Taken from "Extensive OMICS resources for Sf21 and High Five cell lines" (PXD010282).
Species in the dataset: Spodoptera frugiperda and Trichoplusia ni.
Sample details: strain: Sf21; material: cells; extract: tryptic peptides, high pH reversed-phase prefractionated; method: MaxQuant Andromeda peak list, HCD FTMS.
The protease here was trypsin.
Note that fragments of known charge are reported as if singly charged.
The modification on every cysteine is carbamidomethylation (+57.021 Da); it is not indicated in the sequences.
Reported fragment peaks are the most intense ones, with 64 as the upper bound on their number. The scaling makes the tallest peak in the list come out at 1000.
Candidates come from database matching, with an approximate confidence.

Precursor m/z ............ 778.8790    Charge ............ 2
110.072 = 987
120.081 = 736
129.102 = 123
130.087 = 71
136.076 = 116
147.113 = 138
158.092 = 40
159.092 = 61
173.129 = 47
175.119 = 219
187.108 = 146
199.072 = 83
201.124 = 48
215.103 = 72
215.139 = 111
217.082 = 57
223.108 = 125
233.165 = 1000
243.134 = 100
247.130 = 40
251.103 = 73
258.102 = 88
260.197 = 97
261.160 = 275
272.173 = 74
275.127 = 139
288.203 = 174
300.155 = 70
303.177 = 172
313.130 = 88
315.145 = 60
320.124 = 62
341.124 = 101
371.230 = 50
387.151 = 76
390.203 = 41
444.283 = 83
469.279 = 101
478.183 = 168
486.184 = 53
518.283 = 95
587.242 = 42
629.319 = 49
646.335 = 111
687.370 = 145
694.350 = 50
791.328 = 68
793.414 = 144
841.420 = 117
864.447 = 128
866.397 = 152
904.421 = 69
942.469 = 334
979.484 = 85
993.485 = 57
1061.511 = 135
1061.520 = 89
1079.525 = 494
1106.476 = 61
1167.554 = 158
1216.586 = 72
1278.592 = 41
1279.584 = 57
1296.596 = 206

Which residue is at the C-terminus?
Lysine, i.e. K.

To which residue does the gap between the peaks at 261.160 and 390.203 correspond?
The observed gap, 129.043, agrees with the residue mass of glutamate (E), 129.043.

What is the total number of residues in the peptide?
Peptide length = 13 residues.

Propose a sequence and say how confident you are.
FIESSEAFQEELK
ID confidence: 0.99
Could also be: none close

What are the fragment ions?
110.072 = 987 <none>
120.081 = 736 <immonium F>
129.102 = 123 <y1-H2O>
130.087 = 71 <y1-NH3>
136.076 = 116 <none>
147.113 = 138 <y1>
158.092 = 40 <none>
159.092 = 61 <none>
173.129 = 47 <none>
175.119 = 219 <none>
187.108 = 146 <none>
199.072 = 83 <none>
201.124 = 48 <none>
215.103 = 72 <none>
215.139 = 111 <none>
217.082 = 57 <none>
223.108 = 125 <none>
233.165 = 1000 <a2>
243.134 = 100 <none>
247.130 = 40 <none>
251.103 = 73 <none>
258.102 = 88 <none>
260.197 = 97 <y2>
261.160 = 275 <b2>
272.173 = 74 <none>
275.127 = 139 <none>
288.203 = 174 <none>
300.155 = 70 <none>
303.177 = 172 <none>
313.130 = 88 <none>
315.145 = 60 <none>
320.124 = 62 <none>
341.124 = 101 <none>
371.230 = 50 <y3-H2O>
387.151 = 76 <int QEE>
390.203 = 41 <b3>
444.283 = 83 <none>
469.279 = 101 <none>
478.183 = 168 <none>
486.184 = 53 <none>
518.283 = 95 <y4>
587.242 = 42 <none>
629.319 = 49 <y5-NH3>
646.335 = 111 <y5>
687.370 = 145 <none>
694.350 = 50 <none>
791.328 = 68 <none>
793.414 = 144 <y6>
841.420 = 117 <none>
864.447 = 128 <y7>
866.397 = 152 <none>
904.421 = 69 <none>
942.469 = 334 <none>
979.484 = 85 <none>
993.485 = 57 <y8>
1061.511 = 135 <none>
1061.520 = 89 <none>
1079.525 = 494 <none>
1106.476 = 61 <none>
1167.554 = 158 <y10>
1216.586 = 72 <none>
1278.592 = 41 <y11-H2O>
1279.584 = 57 <y11-H2O M+1>
1296.596 = 206 <y11>

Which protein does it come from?
SFRICE_002710 (SFRICE_002710, A0A2H1VM80, Spodoptera frugiperda), residues 338 to 350; it is shared, with other genes numbering 2.

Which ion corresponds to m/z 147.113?
Identity of m/z 147.113: y1 - the last residue (K), charge 1+.